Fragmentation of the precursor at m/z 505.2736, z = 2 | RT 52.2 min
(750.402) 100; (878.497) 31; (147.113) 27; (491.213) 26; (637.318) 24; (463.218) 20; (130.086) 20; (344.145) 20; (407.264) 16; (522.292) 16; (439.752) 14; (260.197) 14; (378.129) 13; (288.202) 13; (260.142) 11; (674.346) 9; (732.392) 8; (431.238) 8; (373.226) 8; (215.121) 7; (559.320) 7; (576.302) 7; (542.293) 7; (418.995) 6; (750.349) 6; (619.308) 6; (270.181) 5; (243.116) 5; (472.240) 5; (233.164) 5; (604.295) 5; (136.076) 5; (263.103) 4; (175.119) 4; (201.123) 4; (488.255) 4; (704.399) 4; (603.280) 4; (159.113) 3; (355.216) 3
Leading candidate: MKLDDFIK [high]
Error: +1.2 ppm; Matched intensity: 78%; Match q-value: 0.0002; From protein: IQ motif and SEC7 domain-containing protein 2 (Iqsec2, Q5DU25); Observed mass: 1008.533 Da; Stretches of unproven order: none
Annotated peaks:
147.113  y1
260.197  y2
407.264  y3
522.292  y4
637.318  y5
750.402  y6
878.497  y7
439.752  y7^2
260.142  b2
373.226  b3
488.255  b4
603.280  b5
750.349  b6
130.086  y1-NH3
619.308  y5-H2O
732.392  y6-H2O
431.238  y7-NH3^2
243.116  b2-NH3
355.216  b3-H2O
263.103  internal-DF
344.145  internal-LDD
378.129  internal-DDF
472.240  internal-KLDD
491.213  internal-LDDF

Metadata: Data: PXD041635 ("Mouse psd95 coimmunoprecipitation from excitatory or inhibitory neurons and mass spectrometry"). Taxonomy: Mus musculus. Experimental condition: genotype: PSD95-GFP knock-in, Cre in CaMKII excitatory neurons; neuron type: excitatory; extract: GFP nanobody pull-down of PSD95 complexes. Protease used: trypsin. Data were collected with HCD fragmentation on LTQ.